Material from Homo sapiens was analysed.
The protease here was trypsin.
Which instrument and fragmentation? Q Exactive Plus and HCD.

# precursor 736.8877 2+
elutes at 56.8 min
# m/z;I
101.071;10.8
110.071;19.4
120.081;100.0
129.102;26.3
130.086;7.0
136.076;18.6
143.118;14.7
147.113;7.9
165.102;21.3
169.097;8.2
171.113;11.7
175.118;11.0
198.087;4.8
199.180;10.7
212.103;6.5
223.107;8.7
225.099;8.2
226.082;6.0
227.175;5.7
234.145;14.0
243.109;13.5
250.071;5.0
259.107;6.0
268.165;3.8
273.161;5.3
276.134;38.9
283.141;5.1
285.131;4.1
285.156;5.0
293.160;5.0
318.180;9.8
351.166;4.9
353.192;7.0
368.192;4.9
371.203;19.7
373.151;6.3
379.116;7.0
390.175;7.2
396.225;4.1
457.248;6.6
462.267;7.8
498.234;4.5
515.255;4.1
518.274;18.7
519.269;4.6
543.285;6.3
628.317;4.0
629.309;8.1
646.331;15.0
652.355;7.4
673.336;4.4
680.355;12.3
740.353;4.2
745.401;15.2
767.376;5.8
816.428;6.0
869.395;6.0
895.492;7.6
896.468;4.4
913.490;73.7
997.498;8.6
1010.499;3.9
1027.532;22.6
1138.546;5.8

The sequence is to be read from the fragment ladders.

Precursor record: m/z 736.8877 | charge 2+ | neutral mass 1471.761 Da.

Here is the y series, read from the C-terminus and starting from water plus a proton (19.018):
y1 147.113: +128.095 = K
y2 234.145: +87.032 = S
y3 371.203: +137.058 = H
y4 518.274: +147.071 = F
y5 646.331: +128.057 = Q
y6 745.401: +99.070 = V
y8 913.490: +168.089 = a gap that could be A + P
y9 1027.532: +114.042 = N
Step from the last y ion to MH+: 445.24 = a gap that this step does not resolve

In the b series, reading runs from the N-terminus and begins at a proton (1.007):
b2 171.113: +170.106 = a gap that could be A + V, or G + L/I
b3 318.180: +147.067 = F

Across the two ladders, b 318.180 to the complement of y 1027.532: 128.06 = Q

The steps fix (170.106 Da)FQN(168.089 Da)VQFHSK, where a mass stands for residues that they leave open.

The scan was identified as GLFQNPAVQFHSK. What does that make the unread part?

GL accounts for the 170.106 gap (calc. 170.106).
PA accounts for the 168.089 gap (calc. 168.090).
Calculated mass 1471.757 Da; observed 1471.761 Da.

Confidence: firm, 99%
Fragment assignments:
immonium F: 120.081
y8: 913.490
internal-FQ: 276.134
y1-H2O: 129.102
y9: 1027.532
y3: 371.203
immonium H: 110.071
y4: 518.274
y6: 745.401
y5: 646.331
a2: 143.118
y2: 234.145
internal-QN: 243.109
internal-PAVQFH: 680.355
b2: 171.113
immonium Q: 101.071
b3: 318.180
internal-PA: 169.097
internal-HS: 225.099
y5-NH3: 629.309
y1: 147.113
internal-FQN: 390.175
y3-H2O: 353.192
y1-NH3: 130.086
y8++: 457.248
internal-NP: 212.103
internal-NPA: 283.141
y8-NH3: 896.468
internal-PAVQ: 396.225
y5-H2O: 628.317
y9-NH3: 1010.499
internal-PAV: 268.165